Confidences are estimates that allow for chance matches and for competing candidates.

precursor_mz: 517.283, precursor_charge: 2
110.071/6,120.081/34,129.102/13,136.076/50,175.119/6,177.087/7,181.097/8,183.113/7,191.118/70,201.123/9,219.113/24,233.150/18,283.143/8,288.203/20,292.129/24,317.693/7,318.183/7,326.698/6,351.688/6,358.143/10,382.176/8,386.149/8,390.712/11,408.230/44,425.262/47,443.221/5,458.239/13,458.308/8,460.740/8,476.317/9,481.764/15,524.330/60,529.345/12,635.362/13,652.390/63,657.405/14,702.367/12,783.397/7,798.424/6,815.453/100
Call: AFYQVHRI (99%)
Modifications: none; Formula: C49H72N14O11; Calculated monoisotopic mass: 1032.5505 Da; Matched intensity: 75%; Order not fixed by the main ion series: R7-I8
Matched peaks:
  815.453 y6
  191.118 a2
  652.390 y5
  524.330 y4
  136.076 Imm-Y
  425.262 y3
  408.230 y6(2+)
  120.081 Imm-F
  219.113 b2
  292.129 YQ internal
  288.203 y2
  481.764 y7(2+)
  635.362 y5-17
  382.176 b3
  318.183 y5-17(2+)
  798.424 y6-17
  110.071 Imm-H
  326.698 y5(2+)
  443.221 b7-17(2+)

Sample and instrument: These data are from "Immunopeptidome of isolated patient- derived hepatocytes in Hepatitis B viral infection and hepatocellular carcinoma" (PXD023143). Sample source (organism): Homo sapiens. These peptides were analyzed without prior protease digestion. Instrument: Orbitrap Fusion Lumos, HCD.